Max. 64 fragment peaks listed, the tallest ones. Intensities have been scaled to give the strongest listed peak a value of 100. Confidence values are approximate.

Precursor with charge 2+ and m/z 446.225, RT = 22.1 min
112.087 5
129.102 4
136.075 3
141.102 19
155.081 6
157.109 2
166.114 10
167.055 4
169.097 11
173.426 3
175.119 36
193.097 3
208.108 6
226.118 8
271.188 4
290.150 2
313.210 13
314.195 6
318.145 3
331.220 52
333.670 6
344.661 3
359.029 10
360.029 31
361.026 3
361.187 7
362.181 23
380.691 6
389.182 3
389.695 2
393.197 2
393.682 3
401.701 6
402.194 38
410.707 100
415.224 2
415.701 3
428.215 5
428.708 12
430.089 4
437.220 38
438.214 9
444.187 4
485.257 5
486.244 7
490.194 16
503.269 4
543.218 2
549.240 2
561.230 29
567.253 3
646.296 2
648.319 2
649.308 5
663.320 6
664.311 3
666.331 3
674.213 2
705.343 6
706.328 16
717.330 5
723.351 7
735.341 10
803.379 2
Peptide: APGYGDRR - 99%
Modified residues: none
Elemental formula: C37H58N14O12
Precursor neutral mass: 890.435 Da
Order not fixed by the main ion series: G5-D6
Fragment assignments: R-NH3 immonium (112.087), Y immonium (136.075), a2 (141.102), internal-PG (155.081), y1-H2O (157.109), b2 (169.097), y1 (175.119), b3-H2O (208.108), b3 (226.118), y2-H2O (313.210), y2-NH3 (314.195), internal-PGY (318.145), y2 (331.220), y5(2+) (333.670), a4 (361.187), y6(2+) (362.181), b4 (389.182), y7-H2O(2+) (401.701), y7-NH3(2+) (402.194), y7(2+) (410.707), prec-H2O(2+) (437.220), y4-H2O (485.257), y4-NH3 (486.244), internal-PGYGD (490.194), y4 (503.269), b6-H2O (543.218), b6 (561.230), internal-PGYGDR (646.296), y5-H2O (648.319), y5-NH3 (649.308), y5 (666.331), y6-H2O (705.343), y6-NH3 (706.328), b7 (717.330), y6 (723.351), y7-NH3 (803.379)

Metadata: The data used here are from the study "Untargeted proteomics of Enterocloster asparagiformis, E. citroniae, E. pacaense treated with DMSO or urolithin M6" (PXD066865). Study of urolithin metabolism by gut Enterocloster species. Cultures of E. asparagiformis, E. citroniae and E. pacaense were treated with urolithin M6 or DMSO vehicle, and untargeted proteomics was used to find proteins induced by the urolithin, leading to a 10-hydroxy urolithin dehydroxylase operon (uxd). Anaerobic cultures treated 4 h with 50 µM urolithin M6 or DMSO; cells pelleted, PBS-washed, sonicated in Tris/NaCl lysis buffer with protease inhibitors; soluble proteins analysed by untargeted LC-MS/MS on an Orbitrap Fusion. The sample: material: cell lysate; treatment: vehicle (DMSO); time: 4 h. The protein sample was treated with trypsin for digestion. Which instrument? Orbitrap Fusion.